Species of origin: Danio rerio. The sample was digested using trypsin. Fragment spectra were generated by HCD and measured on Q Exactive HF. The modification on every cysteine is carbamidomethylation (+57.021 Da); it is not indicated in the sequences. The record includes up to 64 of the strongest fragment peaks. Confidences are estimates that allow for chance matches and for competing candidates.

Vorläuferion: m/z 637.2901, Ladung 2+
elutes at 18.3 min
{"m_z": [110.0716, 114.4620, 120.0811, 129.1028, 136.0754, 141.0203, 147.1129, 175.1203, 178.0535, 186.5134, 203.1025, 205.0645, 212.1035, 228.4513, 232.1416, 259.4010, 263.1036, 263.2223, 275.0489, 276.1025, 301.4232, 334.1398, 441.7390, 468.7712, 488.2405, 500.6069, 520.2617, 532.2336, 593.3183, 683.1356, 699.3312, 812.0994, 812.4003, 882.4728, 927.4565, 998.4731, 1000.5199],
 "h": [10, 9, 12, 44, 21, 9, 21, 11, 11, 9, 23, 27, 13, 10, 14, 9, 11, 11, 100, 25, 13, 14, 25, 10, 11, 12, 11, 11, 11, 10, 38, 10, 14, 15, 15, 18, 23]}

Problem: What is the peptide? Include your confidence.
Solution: M[Oxidation]GAADLPNPDEK (very strong, 99%)

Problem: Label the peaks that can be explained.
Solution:
m/z 147.1129: y1
m/z 488.2405: y4
m/z 699.3312: y6
m/z 812.4003: y7
m/z 927.4565: y8
m/z 998.4731: y9
m/z 205.0645: b2
m/z 276.1025: b3
m/z 129.1028: y1-H2O
m/z 212.1035: b3-CH4SO

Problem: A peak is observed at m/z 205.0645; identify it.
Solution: The ion b2 gives the peak at m/z 205.0645; it corresponds to the first 2 residues (MG), charge 1+.

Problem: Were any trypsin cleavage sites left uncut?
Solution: Zero missed sites.